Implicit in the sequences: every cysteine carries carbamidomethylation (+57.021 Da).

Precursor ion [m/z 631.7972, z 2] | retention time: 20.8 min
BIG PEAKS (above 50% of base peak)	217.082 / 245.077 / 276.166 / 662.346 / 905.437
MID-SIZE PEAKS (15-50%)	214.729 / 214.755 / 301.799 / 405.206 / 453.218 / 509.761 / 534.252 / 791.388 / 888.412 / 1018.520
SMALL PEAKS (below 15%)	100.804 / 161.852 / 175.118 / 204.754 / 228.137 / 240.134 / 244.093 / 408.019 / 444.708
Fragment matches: 175.118 [y1 +R]; 276.166 [y2 +T]; 405.206 [y3 +E]; 534.252 [y4 +E]; 662.346 [y5 +K]; 791.388 [y6 +E]; 905.437 [y7 +N]; 453.218 [y7^2]; 1018.520 [y8 +L]; 509.761 [y8^2]; 245.077 [b2 +DE]; 888.412 [y7-17]; 444.708 [y7-17^2]; 217.082 [a2]; 244.093 [NE internal]
Top candidate: DELNEKEETR
Match confidence: secure
Modifications: none | Chemical formula: C50H83N15O23 | Mass error: +1.0 ppm | Intensity explained: 81%

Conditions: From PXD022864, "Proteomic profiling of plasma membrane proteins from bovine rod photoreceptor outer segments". Species listed for the study: Bos taurus and Mus musculus. The sample: material: retina serial section; section number: 1. Digestion protease: trypsin. Setup: Q Exactive HF, HCD.